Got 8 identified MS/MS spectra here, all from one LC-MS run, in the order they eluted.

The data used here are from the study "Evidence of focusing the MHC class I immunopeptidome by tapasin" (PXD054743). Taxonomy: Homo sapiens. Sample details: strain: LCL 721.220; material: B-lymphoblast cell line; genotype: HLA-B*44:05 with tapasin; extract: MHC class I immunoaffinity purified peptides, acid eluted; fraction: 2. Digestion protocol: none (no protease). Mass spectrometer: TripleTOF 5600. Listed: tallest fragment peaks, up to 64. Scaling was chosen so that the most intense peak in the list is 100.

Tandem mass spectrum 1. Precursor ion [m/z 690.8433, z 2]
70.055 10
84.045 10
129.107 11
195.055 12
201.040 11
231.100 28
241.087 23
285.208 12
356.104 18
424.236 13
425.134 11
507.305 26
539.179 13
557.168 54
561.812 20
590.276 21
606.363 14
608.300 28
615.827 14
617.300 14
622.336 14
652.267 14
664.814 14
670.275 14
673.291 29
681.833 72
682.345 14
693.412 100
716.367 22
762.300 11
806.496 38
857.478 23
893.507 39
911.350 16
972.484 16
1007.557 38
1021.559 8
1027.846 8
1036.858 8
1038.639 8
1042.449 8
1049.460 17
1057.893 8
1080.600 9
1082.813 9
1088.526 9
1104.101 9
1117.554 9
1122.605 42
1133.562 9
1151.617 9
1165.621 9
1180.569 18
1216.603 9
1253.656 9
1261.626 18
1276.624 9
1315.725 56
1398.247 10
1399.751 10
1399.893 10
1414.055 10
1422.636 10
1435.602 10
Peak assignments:
84.045 imm E-H2O
231.100 a2
356.104 b3-H2O
507.305 y4
606.363 y5
608.300 b11(2+)
670.275 b6-H2O
681.833 precursor-H2O(2+)
693.412 y6
806.496 y7
893.507 y8
1007.557 y9
1122.605 y10
Peptide call: EEDNSLSVRKGF - 0.99

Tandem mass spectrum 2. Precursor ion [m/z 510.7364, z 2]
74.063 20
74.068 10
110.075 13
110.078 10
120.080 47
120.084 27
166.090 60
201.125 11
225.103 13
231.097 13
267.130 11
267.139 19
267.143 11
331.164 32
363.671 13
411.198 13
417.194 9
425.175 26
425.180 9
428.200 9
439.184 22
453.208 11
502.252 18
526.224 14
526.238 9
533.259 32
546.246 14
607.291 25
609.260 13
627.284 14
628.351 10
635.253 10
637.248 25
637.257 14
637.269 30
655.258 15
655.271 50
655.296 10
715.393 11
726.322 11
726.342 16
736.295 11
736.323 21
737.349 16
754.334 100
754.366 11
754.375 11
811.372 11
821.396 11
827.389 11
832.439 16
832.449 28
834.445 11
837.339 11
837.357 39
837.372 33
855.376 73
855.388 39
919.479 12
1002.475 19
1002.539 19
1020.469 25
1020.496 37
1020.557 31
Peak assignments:
120.080 imm F
231.097 b2
267.130 y2
417.194 int. SEVT
425.175 int. EAHS
428.200 b8(2+)
453.208 int. HSEV
526.224 b5
637.257 b6-H2O
655.271 b6
726.342 a7
736.323 b7-H2O
754.334 b7
827.389 a8
837.372 b8-H2O
855.388 b8
Peptide call: TEAHSEVTF - 0.99

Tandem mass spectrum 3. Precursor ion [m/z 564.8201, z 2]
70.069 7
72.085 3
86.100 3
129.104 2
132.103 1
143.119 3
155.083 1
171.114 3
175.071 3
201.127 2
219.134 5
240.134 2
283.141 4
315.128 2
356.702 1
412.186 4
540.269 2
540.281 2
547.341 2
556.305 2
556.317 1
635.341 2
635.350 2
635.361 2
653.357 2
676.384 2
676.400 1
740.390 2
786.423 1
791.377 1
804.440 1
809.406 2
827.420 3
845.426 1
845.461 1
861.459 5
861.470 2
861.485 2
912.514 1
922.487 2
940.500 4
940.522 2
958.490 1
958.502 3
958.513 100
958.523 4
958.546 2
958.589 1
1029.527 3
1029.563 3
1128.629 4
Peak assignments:
132.103 y1
143.119 a2
171.114 b2
201.127 y2-H2O
219.134 y2
547.341 y5
556.305 precursor-NH3(2+)
676.384 y6
786.423 y7-H2O
804.440 y7
861.470 y8
940.500 y9-H2O
958.523 y9
1029.563 y10
1128.629 precursor
Peptide call: VAPGQEKISSL - 0.99

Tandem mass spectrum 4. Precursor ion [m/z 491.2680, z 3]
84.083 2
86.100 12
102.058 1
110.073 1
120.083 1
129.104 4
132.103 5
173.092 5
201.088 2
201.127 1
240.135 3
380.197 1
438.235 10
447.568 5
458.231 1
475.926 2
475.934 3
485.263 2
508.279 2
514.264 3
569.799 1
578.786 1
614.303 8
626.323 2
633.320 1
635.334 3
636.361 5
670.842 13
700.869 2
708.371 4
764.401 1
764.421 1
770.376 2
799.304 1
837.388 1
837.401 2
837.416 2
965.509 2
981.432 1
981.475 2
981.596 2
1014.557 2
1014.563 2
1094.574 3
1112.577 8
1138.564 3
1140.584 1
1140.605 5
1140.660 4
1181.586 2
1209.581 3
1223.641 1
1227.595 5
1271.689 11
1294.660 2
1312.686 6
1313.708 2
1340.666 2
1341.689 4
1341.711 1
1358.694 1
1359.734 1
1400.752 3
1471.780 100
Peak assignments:
110.073 imm H
120.083 imm F
132.103 y1
173.092 a2
201.088 b2
380.197 int. ELH
458.231 b4
485.263 precursor-H2O(3+)
614.303 b10(2+)
636.361 y10(2+)
670.842 b11(2+)
700.869 y11(2+)
708.371 b6
764.421 y6
837.416 b7
965.509 b8
1014.563 y8
1094.574 b9-H2O
1112.577 b9
1209.581 b10-H2O
1227.595 b10
1271.689 y10
1312.686 a11
1340.666 b11
1400.752 y11
1471.780 precursor
Peptide call: AEKELHEKFDLL - 0.99

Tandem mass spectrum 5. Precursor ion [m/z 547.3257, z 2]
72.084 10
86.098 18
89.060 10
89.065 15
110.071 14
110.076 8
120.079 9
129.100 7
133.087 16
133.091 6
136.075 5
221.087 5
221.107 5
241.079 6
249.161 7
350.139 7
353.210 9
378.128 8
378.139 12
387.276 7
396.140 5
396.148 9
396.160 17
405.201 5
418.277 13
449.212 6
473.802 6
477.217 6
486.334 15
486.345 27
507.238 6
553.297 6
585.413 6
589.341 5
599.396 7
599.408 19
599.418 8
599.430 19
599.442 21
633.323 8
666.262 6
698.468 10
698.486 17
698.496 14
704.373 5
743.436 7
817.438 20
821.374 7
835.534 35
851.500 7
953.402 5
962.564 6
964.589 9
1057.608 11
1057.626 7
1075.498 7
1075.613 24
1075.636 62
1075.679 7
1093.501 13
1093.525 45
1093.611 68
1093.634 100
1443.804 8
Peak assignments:
86.098 imm L/I
110.071 imm H
241.079 b2-H2O
378.139 b3-H2O
387.276 y3
396.148 b3
418.277 y7(2+)
473.802 y8-H2O(2+)
477.217 b4-H2O
486.345 y4
599.418 y5
698.496 y6
835.534 y7
964.589 y8
1093.634 precursor
Peptide call: EEHVLVVRL - 0.99

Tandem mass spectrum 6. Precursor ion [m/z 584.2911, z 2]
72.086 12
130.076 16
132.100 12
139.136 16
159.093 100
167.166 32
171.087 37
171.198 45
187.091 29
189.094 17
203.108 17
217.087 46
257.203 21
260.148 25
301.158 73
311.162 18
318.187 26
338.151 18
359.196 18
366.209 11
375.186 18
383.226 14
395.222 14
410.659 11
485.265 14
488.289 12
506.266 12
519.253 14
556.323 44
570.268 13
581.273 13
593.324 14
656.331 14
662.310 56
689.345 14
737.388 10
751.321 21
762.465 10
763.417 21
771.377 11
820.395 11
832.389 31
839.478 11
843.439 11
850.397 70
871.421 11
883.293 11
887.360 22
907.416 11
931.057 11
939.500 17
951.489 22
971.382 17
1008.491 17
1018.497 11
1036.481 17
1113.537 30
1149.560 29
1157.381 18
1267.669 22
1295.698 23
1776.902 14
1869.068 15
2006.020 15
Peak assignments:
132.100 y1
159.093 imm W
318.187 y2
375.186 b7(2+)
506.266 y4
662.310 b6
832.389 b8-H2O
850.397 b8
951.489 y8
1036.481 b9
Peptide call: SEMKVSSTWL - 0.98

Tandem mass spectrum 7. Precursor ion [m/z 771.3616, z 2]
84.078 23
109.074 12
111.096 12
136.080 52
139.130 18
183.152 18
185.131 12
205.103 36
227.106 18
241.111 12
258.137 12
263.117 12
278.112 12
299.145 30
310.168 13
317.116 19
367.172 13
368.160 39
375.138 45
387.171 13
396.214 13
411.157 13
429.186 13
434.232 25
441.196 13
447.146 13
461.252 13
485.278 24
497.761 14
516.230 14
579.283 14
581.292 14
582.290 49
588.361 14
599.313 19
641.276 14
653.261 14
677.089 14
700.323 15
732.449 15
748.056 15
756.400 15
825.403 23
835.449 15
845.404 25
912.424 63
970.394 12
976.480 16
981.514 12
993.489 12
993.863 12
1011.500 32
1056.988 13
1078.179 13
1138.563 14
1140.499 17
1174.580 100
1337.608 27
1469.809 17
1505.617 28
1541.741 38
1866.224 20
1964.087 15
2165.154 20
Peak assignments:
368.160 y2
485.278 b4
579.283 b10-NH3(2+)
582.290 b5-NH3
599.313 b5
825.403 b7
912.424 b8
993.489 b9-H2O
1011.500 b9
1174.580 b10
Peptide call: KEINNPESVYYW - 0.85

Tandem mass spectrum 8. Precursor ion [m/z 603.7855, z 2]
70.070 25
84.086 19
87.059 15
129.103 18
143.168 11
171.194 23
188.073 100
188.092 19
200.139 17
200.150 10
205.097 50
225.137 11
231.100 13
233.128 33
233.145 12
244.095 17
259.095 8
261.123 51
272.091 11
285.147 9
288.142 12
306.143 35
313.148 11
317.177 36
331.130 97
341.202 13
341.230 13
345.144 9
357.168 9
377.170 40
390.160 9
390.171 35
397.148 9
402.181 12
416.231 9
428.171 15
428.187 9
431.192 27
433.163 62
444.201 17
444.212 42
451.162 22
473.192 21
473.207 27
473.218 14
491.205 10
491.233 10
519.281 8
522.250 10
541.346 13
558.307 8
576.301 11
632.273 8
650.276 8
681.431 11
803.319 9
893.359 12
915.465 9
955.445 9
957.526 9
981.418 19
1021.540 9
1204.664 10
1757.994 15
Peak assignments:
205.097 y1
306.143 y2
331.130 b3
402.181 y3-H2O
444.212 b4
632.273 y5-H2O
650.276 y5
Peptide call: SENLLTENTW - 0.99